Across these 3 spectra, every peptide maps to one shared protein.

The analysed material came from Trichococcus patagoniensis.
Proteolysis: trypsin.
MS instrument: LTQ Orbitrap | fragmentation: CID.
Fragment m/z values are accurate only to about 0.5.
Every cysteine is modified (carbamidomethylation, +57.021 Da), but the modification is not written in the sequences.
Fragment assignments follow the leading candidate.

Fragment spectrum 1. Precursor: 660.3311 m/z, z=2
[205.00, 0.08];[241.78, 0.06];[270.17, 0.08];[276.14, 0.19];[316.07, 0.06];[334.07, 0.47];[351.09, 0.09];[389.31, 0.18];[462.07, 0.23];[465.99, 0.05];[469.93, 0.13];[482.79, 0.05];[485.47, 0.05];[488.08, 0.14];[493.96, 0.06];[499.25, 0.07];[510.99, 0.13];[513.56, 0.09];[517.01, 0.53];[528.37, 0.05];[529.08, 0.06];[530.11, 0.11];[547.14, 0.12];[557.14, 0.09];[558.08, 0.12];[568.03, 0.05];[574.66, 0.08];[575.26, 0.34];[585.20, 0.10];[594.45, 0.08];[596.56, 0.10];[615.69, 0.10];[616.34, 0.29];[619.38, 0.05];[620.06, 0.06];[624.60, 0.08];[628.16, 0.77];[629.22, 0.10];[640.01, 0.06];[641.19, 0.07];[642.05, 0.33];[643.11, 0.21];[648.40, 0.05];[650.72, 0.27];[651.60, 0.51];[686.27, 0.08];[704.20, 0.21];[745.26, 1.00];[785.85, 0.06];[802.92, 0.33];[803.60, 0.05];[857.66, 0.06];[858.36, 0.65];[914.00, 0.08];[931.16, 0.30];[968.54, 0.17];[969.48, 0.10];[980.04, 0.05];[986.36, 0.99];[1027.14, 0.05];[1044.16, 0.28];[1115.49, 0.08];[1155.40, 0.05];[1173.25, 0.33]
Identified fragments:
276.14 y2
389.31 y3
517.01 y4
616.34 y5
745.26 y6
858.36 y7
986.36 y8
1115.49 y9
205.00 b2
334.07 b3
462.07 b4
575.26 b5
704.20 b6
931.16 b8
1044.16 b9
1173.25 b10
499.25 y4-H2O
316.07 b3-H2O
557.14 b5-H2O
686.27 b6-H2O
547.14 a5
558.08 b5-NH3 or y9++
651.60 prec-H2O++
Candidate: M(+15.99)GEQIEVQIEK (secure)

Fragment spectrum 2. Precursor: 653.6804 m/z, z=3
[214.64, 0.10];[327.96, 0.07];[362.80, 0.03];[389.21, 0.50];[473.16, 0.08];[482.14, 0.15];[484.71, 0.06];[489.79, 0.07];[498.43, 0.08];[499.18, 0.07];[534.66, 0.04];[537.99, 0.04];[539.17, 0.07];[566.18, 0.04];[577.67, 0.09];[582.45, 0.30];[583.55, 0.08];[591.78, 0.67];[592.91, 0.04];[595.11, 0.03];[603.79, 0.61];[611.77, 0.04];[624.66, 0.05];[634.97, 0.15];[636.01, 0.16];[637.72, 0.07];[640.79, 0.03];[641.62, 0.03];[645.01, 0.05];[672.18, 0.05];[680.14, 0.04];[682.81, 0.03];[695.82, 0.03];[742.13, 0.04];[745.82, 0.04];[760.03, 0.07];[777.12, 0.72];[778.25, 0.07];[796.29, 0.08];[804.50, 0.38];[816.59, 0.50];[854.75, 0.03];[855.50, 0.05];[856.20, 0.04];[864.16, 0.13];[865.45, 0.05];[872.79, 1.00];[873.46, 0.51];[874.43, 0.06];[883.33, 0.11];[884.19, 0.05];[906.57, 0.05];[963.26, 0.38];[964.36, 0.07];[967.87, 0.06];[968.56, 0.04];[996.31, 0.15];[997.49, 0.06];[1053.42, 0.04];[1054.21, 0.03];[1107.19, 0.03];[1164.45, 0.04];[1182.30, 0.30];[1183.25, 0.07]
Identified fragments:
680.14 y6
777.12 y7
389.21 y7++
963.26 y9
482.14 y9++
695.82 y13++
816.59 y15++
872.79 y16++
214.64 b2
327.96 b3
796.29 b7
883.33 b8
996.31 b9
498.43 b9++
1053.42 b10
1182.30 b11
591.78 b11++
1164.45 b11-H2O
864.16 y16-H2O++ or y16-NH3++
884.19 b8 13C
964.36 y9 13C
997.49 b9 13C
1183.25 b11 13C
Candidate: TLIIKLNSIGEPDSDGMR (secure)

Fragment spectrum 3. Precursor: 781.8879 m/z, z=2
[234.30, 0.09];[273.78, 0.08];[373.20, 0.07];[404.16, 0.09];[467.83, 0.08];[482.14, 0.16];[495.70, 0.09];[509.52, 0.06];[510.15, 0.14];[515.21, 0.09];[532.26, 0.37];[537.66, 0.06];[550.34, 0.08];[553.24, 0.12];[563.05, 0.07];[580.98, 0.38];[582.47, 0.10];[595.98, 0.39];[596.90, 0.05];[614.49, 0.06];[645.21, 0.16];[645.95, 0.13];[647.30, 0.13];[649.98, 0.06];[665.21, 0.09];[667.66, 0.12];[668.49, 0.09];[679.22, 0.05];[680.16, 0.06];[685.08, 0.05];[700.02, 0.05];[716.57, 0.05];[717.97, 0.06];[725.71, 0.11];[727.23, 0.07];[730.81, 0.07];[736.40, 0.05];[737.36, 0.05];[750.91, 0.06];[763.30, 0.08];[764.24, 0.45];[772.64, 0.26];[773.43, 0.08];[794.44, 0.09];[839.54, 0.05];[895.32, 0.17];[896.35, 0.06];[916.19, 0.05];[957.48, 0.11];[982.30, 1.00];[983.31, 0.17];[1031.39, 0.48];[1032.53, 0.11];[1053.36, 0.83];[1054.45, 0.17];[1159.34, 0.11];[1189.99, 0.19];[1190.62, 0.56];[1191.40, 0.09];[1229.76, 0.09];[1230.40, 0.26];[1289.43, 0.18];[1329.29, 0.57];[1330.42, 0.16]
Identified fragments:
404.16 y4
532.26 y5
647.30 y6
794.44 y7
895.32 y8
982.30 y9
1053.36 y10
1190.62 y11
595.98 y11++
1289.43 y12
645.21 y12++
273.78 b2
373.20 b3
510.15 b4
580.98 b5
916.19 b8
1031.39 b9
1159.34 b10
1230.40 b11
1329.29 b12
665.21 b12++
515.21 y5-NH3
563.05 b5-H2O
649.98 b6-H2O
482.14 a4
553.24 a5
772.64 prec-H2O++
896.35 y8 13C
983.31 y9 13C
1032.53 b9 13C
1054.45 y10 13C
1330.42 b12 13C
Candidate: LCVHASTFDQAVSK (secure)

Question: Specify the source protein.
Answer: Pyruvate carboxylase (C8U37_10548, A0A2T5IMW3).

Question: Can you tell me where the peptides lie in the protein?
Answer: LCVHASTFDQAVSK (394-407), MGEQIEVQIEK (1007-1017), TLIIKLNSIGEPDSDGMR (1020-1037).

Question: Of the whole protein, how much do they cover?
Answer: They cover 43 of 1143 residues (4%).